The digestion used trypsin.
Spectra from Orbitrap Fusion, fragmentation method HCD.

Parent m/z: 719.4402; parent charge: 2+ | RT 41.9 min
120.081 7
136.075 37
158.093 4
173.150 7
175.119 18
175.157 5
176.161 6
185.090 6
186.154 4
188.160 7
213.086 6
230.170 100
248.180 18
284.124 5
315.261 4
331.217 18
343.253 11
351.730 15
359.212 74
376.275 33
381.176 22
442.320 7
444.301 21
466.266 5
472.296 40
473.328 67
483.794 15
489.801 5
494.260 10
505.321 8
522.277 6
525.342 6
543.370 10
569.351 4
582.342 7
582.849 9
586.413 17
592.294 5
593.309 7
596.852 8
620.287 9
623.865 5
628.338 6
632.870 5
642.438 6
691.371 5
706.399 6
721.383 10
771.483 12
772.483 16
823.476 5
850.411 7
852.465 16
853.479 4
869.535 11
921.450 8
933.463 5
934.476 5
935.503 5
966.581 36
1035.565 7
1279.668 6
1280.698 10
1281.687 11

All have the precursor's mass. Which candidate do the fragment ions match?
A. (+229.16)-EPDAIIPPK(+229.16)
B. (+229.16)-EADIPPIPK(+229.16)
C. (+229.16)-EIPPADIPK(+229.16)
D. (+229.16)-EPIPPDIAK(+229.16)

Answer: C

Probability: 0.99
Assigned peaks: 230.170 -> intact tag; 284.124 -> int PAD; 331.217 -> a1; 359.212 -> b1; 376.275 -> y1; 381.176 -> int PPAD; 444.301 -> a2; 472.296 -> b2; 473.328 -> y2; 483.794 -> y7^2+; 494.260 -> int PPADI; 569.351 -> b3; 586.413 -> y3; 772.483 -> y5; 852.465 -> b6; 869.535 -> y6; 966.581 -> y7